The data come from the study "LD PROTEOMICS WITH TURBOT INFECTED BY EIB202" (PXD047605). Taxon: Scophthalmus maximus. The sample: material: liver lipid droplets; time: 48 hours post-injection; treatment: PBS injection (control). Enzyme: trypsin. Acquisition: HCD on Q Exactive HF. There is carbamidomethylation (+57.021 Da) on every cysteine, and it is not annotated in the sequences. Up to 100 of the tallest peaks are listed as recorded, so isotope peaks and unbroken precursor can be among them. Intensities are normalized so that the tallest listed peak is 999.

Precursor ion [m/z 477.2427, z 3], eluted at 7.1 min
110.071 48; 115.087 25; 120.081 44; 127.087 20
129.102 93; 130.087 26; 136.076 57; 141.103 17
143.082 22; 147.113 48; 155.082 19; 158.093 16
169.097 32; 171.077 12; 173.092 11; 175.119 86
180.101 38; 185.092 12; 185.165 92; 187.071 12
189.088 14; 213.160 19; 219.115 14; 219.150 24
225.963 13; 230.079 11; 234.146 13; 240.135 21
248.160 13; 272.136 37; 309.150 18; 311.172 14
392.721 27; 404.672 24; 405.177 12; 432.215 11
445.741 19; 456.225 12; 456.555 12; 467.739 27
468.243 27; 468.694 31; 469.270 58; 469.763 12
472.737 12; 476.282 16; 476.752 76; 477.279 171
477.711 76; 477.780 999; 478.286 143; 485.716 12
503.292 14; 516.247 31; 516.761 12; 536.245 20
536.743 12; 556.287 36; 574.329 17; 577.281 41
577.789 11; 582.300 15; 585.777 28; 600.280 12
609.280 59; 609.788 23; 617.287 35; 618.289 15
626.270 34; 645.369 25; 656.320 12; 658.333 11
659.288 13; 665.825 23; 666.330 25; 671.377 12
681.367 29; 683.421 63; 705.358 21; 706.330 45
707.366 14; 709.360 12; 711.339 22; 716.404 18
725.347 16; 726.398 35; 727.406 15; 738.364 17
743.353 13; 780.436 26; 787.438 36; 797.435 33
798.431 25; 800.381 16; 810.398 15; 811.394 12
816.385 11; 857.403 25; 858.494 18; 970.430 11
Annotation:
ion	m/z
y1-H2O	129.102
a2	185.165
y12(2+)	609.280
immonium H	110.071
y1	147.113
y12-CH4SO(2+)	577.281
y5	556.287
y7	726.398
y8	797.435
y10(2+)	516.247
y1-NH3	130.087
y8 13C	798.431
y13(2+) 13C	666.330
y13(2+)	665.825
b2	213.160
y7 13C	727.406
b8-H2O	743.353
y7-NH3	709.360
y12-H2O(2+)	600.280
y9(2+)	472.737
Putative peptide: VLGESM(ox)AGISHNAK (confidence 99%)
PTMs: oxidation on M6
Formula: C59H100N18O21S
Calculated mass: 1428.7031 Da
Mass error: +2.2 ppm
Share of listed intensity explained: 18%
Measured neutral mass: 1428.706 Da
Probable second peptide in the scan: RDPVNVVR/2 at m/z 477.78, with y1 175.119, b2 272.136, b5 582.300, b6 681.367, y6 683.421, b7 780.436